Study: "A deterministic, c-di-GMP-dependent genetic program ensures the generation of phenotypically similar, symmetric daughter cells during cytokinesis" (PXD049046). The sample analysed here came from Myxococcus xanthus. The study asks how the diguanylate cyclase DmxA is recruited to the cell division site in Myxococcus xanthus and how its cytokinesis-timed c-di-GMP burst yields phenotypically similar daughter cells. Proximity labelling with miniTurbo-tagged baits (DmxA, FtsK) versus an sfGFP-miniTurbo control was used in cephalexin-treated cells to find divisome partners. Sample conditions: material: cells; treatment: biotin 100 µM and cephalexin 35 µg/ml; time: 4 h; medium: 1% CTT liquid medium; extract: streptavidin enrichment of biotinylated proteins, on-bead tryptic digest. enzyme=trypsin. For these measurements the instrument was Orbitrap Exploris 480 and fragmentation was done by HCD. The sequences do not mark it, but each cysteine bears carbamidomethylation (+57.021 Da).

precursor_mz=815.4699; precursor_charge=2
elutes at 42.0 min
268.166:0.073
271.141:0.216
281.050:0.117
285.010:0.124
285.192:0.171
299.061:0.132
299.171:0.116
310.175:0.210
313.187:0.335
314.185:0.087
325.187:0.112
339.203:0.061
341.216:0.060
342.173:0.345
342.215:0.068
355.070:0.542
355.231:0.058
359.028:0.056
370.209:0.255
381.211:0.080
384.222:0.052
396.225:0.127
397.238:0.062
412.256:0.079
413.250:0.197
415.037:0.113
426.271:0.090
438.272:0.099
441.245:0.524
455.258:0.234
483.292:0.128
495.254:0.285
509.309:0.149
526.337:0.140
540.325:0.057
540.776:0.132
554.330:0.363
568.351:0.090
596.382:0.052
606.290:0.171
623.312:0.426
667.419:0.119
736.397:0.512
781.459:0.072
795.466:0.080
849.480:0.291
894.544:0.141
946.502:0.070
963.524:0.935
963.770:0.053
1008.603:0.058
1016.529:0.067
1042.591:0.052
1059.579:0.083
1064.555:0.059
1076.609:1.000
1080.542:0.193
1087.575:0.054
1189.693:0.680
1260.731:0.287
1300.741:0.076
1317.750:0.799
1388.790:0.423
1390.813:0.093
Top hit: AAVAGALLNLLQNAYK (confidence 99%)
Observed mass: 1628.925 Da | Residues the ladder does not order: A1-V3, Y15-K16
Peaks accounted for:
y2: 310.18
y3: 381.21
y4: 495.25
y5: 623.31
y6: 736.40
y7: 849.48
y8: 963.52
y9: 1076.61
y10: 1189.69
y11: 1260.73
y12: 1317.75
y13: 1388.79
b4: 313.19
b5: 370.21
b6: 441.25
b7: 554.33
b8: 667.42
b9: 781.46
b10: 894.54
y5-NH3: 606.29
y8-NH3: 946.50
y9-NH3: 1059.58
a4: 285.19
a5: 342.22
a6: 413.25
a7: 526.34
int AVAG: 299.17
int LLN: 341.22
int LLQ: 355.23
int ALLN: 412.26